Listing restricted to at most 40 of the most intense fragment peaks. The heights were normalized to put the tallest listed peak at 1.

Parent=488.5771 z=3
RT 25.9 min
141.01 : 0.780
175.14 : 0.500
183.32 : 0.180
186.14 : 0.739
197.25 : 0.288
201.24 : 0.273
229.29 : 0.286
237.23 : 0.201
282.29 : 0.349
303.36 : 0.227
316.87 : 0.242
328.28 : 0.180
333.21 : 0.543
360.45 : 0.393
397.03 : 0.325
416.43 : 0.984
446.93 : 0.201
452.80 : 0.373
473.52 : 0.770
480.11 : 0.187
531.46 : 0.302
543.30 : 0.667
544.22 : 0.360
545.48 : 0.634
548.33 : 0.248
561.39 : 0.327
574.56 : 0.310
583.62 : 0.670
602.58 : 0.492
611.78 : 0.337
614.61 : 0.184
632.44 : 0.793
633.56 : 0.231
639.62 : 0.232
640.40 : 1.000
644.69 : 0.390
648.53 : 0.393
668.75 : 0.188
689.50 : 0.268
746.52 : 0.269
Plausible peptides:
  [Carbamidomethyl]-KLEDEC[Carbamidomethyl]SELKR: low
  K[Carbamidomethyl]LEDEC[Carbamidomethyl]SELKR: very low
Precursor neutral mass: 1462.709 Da
Ion assignments under the best match: 175.14 y1, 186.14 b1, 303.36 y2, 316.87 y5²⁺, 397.03 y6²⁺, 416.43 y3, 543.30 b4, 545.48 y4, 583.62 y9²⁺, 632.44 y5, 633.56 y5 iso1

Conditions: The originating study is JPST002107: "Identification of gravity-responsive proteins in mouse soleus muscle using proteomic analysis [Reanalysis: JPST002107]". Material from Mus musculus was analysed. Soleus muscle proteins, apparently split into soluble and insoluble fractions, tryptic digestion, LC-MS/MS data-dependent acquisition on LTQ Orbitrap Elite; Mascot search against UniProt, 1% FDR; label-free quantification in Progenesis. The proteins had been digested by trypsin. Spectra from LTQ Orbitrap Elite, fragmentation method CID. Fragment m/z values are accurate only to about 0.5.